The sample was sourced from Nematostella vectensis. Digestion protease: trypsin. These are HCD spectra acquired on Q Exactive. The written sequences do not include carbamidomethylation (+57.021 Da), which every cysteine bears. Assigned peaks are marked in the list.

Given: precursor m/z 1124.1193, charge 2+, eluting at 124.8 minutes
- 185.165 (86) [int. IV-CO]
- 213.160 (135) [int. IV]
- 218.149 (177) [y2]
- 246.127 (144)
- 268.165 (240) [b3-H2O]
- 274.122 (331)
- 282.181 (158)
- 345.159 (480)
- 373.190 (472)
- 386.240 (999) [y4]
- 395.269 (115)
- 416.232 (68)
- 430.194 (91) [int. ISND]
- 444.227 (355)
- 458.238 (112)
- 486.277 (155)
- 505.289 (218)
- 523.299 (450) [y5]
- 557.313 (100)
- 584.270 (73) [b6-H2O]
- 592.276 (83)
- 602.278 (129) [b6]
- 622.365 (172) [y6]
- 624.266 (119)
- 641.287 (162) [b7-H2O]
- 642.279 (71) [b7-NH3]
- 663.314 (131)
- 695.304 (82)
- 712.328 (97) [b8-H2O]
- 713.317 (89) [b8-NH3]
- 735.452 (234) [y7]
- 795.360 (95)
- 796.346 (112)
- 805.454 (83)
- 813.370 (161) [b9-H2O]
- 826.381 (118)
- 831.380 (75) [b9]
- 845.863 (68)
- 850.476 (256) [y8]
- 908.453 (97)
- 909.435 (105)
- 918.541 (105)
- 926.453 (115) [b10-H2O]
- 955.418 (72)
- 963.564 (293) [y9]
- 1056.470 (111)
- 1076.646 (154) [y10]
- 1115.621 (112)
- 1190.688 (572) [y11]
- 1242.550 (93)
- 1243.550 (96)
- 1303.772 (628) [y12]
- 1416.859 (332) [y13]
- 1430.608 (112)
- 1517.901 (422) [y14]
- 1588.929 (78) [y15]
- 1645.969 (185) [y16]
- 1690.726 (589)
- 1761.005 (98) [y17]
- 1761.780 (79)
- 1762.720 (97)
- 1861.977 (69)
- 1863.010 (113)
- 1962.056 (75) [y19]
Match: ATISNDGATIINLLDIVHPAAK - 99%
PTMs: none | Calculated monoisotopic mass: 2246.2270 Da | Precursor error: -1.3 ppm | Bond coverage: 16 of 21 | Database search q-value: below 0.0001 | Observed mass: 2246.224 Da